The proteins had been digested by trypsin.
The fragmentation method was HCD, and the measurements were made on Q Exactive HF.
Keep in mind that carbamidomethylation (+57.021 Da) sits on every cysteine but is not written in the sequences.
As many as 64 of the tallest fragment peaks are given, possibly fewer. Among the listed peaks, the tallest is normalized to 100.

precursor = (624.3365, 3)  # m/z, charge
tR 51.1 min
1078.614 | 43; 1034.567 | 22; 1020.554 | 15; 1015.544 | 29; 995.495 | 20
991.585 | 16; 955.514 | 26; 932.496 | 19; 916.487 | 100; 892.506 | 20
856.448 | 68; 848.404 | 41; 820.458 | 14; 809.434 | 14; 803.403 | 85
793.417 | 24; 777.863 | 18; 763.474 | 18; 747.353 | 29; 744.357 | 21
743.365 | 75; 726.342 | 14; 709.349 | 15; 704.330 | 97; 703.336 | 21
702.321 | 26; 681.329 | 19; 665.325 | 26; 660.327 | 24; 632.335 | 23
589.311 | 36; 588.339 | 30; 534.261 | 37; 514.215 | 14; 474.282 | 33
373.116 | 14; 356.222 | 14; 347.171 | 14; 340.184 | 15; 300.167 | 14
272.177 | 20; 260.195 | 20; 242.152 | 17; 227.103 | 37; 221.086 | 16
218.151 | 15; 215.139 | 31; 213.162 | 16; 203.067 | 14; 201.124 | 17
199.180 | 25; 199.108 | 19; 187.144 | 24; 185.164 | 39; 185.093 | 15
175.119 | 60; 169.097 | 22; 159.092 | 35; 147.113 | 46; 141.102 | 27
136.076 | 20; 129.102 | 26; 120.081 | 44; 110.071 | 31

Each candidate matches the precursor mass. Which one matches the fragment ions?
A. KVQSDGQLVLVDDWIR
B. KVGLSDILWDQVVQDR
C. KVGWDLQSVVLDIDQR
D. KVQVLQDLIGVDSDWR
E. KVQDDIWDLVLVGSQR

It is A, KVQSDGQLVLVDDWIR. Compare the matched b and y ions: 10 for A, 1 for B, 1 for C, 1 for D and 1 for E.

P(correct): 99%
Matched peaks: y1 at 175.119, y3 at 474.282, y4 at 589.311, y5 at 704.330, y6 at 803.403, y7 at 916.487, y8 at 1015.544, b7 at 743.365, b8 at 856.448, b9 at 955.514, b7-NH3 at 726.342, imm W at 159.092